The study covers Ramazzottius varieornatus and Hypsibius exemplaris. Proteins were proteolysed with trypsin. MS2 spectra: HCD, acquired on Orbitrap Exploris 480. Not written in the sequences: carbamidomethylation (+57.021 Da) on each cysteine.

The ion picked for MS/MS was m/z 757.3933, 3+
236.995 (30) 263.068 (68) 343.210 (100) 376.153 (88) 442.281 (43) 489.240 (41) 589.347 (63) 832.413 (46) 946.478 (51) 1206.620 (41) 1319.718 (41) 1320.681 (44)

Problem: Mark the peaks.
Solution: 263.068 = b2+; 343.210 = y3+; 376.153 = b3+; 442.281 = y4+; 489.240 = b4+; 589.347 = y5+; 832.413 = b14-H2O++; 946.478 = y8+; 1206.620 = y10+; 1319.718 = y11+

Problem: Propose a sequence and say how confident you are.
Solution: M(ox)DLIVPHELFINNEFVPAR - almost certain

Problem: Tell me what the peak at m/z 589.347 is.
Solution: The ion y5+ accounts for m/z 589.347: the last 5 residues (FVPAR), charge 1+.

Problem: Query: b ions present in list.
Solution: b2, b3 and b4.